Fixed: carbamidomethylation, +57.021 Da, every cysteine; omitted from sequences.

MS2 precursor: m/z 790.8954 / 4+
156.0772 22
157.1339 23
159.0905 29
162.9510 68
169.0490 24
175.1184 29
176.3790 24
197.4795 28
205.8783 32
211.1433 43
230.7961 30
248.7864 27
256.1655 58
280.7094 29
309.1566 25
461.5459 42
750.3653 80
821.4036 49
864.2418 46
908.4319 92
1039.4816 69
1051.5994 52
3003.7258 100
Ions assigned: 175.1184 is y1 | 750.3653 is y5 | 821.4036 is y6 | 908.4319 is y7 | 1039.4816 is y8 | 256.1655 is b3 | 159.0905 is imm. W
Call: AALAGGTTMIIDHVVSEPGTSLMSAFNQWR, 60%; else something unlisted, 40%
Observed mass: 3159.552 Da

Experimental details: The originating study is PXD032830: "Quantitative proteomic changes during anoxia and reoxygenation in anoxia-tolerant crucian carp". Recorded for this sample: organism: Carassius carassius. The sample was digested using trypsin. Instrument of acquisition: Q Exactive.